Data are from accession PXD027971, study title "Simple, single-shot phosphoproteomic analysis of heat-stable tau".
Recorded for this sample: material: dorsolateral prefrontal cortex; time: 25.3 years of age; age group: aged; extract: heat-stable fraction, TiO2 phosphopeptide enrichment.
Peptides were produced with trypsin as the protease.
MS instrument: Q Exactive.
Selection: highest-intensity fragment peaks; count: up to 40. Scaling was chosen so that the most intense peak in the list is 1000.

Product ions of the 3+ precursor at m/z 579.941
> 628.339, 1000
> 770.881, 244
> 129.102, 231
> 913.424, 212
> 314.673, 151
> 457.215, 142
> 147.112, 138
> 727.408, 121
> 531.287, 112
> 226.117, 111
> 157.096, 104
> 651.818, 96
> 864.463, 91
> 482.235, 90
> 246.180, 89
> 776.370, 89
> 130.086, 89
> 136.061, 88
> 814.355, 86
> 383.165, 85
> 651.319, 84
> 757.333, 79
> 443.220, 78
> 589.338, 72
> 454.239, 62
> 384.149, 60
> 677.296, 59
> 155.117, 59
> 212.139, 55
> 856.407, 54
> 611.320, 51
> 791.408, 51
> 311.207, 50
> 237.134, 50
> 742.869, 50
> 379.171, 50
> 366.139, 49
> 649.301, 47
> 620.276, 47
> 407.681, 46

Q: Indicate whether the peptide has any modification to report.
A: Yes, this peptide carries phosphorylation on S3.

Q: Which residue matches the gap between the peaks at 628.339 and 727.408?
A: Delta = 99.069; match: valine (V) (residue mass 99.068).

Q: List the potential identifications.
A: VGS[+79.9663]LDNAHHVPGGGNVK [very strong, 99%]

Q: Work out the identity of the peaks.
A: 147.11 = y1, 246.18 = y2, 531.29 = y6, 628.34 = y7, 314.67 = y7(2+), 727.41 = y8, 864.46 = y9, 651.32 = y13(2+), 157.10 = b2, 130.09 = y1-NH3, 770.88 = y16-H3PO4(2+), 226.12 = b3-H3PO4, 776.37 = b8-H3PO4, 913.42 = b9-H3PO4, 457.22 = b9-H3PO4(2+), 129.10 = a2, 237.13 = internal-HV, 383.17 = internal-PGGGN, 482.24 = internal-PGGGNV, 651.82 = y13(2+) 13C

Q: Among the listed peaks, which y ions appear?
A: y1, y2, y6, y7, y8, y9 and y13.

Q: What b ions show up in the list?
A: b2.

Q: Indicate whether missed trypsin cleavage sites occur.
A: No.